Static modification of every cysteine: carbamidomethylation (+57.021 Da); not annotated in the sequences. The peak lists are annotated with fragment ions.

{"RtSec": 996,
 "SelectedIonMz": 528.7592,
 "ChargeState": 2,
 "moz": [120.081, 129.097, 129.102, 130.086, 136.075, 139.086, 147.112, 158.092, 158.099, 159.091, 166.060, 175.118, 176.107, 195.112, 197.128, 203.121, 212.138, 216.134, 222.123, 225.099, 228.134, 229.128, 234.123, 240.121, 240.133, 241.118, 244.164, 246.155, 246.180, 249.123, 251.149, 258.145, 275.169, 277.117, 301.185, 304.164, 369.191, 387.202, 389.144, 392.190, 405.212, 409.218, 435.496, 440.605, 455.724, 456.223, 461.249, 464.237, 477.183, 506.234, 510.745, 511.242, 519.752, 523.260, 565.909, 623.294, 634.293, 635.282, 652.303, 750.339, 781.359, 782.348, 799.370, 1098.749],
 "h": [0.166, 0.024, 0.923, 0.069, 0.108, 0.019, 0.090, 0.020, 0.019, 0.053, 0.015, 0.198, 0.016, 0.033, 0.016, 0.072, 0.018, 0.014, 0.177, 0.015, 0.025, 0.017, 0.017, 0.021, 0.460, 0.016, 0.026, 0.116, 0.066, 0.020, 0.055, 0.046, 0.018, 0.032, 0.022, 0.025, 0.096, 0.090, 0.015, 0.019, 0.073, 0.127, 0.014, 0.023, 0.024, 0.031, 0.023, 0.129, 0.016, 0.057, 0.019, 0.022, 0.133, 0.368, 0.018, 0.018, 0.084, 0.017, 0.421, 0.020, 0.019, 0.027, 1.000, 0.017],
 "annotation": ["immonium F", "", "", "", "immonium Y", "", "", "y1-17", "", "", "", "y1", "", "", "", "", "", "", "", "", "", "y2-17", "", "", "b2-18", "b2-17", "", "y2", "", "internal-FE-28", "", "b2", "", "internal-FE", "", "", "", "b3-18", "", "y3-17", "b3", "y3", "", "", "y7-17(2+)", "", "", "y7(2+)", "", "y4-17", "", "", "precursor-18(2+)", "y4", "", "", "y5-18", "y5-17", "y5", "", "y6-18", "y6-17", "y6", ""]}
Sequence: EKFENYAR (99%)
Modified residues: none
Chemical formula: C47H69N13O15
Precursor error: +0.2 ppm
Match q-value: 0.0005
Source protein: Nucleoporin NIC96 (NIC96, P34077)
Protein's organism: Saccharomyces cerevisiae
Measured neutral mass: 1055.504 Da

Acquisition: The sample was obtained from Saccharomyces cerevisiae. The study compares the two isoforms of the yeast oligosaccharyltransferase complex, containing either Ost3p or Ost6p, purified from engineered strains that express only one isoform. Mass spectrometry of the purified complexes measured glycosylation site occupancy (after EndoH treatment) and site-specific glycan profiles on the complex glycoproteins Stt3p, Wbp1p and Ost1p. Kinetic assays with synthetic peptides and lipid-linked oligosaccharides were done separately by UPLC. Sample details: strain: BY4742 derivative; material: purified oligosaccharyltransferase complex; genotype: OST3 complex only (ost6 deletion, OST3 overexpression, OST4-1D4 tag); extract: tryptic peptides, EndoH deglycosylated. Cleaved with trypsin. Acquired on Q Exactive with HCD.